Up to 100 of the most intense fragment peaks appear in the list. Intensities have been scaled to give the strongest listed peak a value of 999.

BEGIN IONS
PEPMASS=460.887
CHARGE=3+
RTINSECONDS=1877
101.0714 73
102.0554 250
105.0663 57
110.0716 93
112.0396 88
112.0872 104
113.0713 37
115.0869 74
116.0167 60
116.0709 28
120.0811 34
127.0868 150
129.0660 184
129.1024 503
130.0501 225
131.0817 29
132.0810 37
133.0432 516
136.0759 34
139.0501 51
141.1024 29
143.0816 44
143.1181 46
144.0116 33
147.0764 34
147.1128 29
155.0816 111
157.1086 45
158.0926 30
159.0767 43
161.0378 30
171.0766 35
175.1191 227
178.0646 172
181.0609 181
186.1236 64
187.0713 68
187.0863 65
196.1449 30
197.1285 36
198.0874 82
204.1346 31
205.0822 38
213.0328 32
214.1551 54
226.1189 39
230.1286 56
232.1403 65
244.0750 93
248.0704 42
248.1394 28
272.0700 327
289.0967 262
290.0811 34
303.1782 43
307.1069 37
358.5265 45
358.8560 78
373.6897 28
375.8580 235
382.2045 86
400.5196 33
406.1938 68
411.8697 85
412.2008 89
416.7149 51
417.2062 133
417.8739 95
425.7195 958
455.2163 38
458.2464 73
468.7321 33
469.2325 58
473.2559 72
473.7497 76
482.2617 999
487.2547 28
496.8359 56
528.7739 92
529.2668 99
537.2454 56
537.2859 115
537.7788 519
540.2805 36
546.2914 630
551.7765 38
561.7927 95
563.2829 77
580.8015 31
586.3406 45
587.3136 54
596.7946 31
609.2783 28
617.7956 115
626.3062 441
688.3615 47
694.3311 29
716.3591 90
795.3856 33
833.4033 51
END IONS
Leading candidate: [+42.0106]-SC[+57.0215]QISC[+57.0215]KSRGR, probability 99%
Elemental formula: C52H93N21O19S2; Calculated monoisotopic mass: 1379.6398 Da; Bonds covered: 7 of 10; Taxon: Homo sapiens
Interpreted peaks: 101.0714 (Imm-Q); 102.0554 (a1); 112.0872 (Imm-R-NH3); 130.0501 (b1); 133.0432 (Imm-C(cam)); 157.1086 (y1-H2O); 158.0926 (y1-NH3); 175.1191 (y1); 232.1403 (y2); 248.0704 (int(SC[+57.0215])); 272.0700 (b2-H2O); 289.0967 (int(C[+57.0215]Q)); 290.0811 (b2); 373.6897 (y6-NH3++); 382.2045 (y6++); 416.7149 (y7-H2O++); 417.2062 (y7-NH3++); 417.8739 (y10+++); 425.7195 (y7++); 455.2163 (parent-NH3+++); 458.2464 (y4-NH3); 473.2559 (y8-H2O++); 473.7497 (y8-NH3++); 482.2617 (y8++); 537.2859 (y9-H2O++); 537.7788 (y9-NH3++); 546.2914 (y9++); 586.3406 (y5-NH3); 617.7956 (y10-NH3++); 626.3062 (y10++); 833.4033 (y7-NH3)

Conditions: Source species: Homo sapiens. The sample: method: Q Exactive, nanoUPLC C18, data-dependent MS/MS; material: archaeological dental calculus; extract: FASP tryptic peptides. The proteins were cleaved with trypsin. Precursor fragmentation: HCD.